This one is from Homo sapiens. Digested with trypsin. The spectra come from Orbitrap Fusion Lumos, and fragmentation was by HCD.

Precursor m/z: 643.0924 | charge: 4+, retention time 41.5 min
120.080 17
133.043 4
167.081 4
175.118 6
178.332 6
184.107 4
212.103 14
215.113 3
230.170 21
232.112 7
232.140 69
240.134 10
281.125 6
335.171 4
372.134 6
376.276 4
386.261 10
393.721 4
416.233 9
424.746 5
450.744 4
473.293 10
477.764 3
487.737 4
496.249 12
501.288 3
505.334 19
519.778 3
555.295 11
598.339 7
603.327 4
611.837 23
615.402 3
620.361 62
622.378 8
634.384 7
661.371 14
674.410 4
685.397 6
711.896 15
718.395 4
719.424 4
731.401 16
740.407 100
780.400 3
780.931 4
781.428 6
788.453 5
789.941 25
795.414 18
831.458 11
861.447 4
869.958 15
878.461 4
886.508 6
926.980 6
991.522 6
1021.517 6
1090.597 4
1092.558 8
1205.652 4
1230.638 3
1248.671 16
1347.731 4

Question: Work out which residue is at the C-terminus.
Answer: Arginine, R.

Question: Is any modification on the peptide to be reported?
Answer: Yes. What should be reported: a TMT 6/10/11-plex tag on K2 and carbamidomethylation on C6.

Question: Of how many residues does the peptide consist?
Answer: 21 residues long.

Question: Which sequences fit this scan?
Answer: FK[TMT6plex]DPNC[Carbamidomethyl]VGTVLASRPHTLDGR
Confidence in the match: very high

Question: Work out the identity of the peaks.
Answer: y(1)+ (175.118) | y(2)+ (232.140) | y(7)+ (795.414) | y(9)++ (519.778) | y(10)++ (555.295) | y(11)++ (611.837) | y(12)++ (661.371) | y(13)++ (711.896) | y(14)++ (740.407) | y(15)++ (789.941) | y(16)++ (869.958) | y(17)++ (926.980) | b(2)+ (505.334) | b(3)+ (620.361) | b(5)+ (831.458) | b(5)++ (416.233) | b(6)++ (496.249) | y(2)-NH3+ (215.113) | y(9)-NH3+ (1021.517) | y(10)-NH3+ (1092.558) | y(14)-H2O++ (731.401) | y(15)-H2O++ (780.931) | y(15)-NH3++ (781.428) | y(16)-NH3++ (861.447) | b(6)-NH3++ (487.737) | internal PN-CO (184.107) | internal PN (212.103) | internal PNC[Carbamidomethyl] (372.134) | internal K[TMT6plex]D (473.293) | immonium F (120.080) | immonium C(cam) (133.043) | intact tag (230.170)

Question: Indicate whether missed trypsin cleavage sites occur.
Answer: Cleavage did not occur after K2; the total is 1.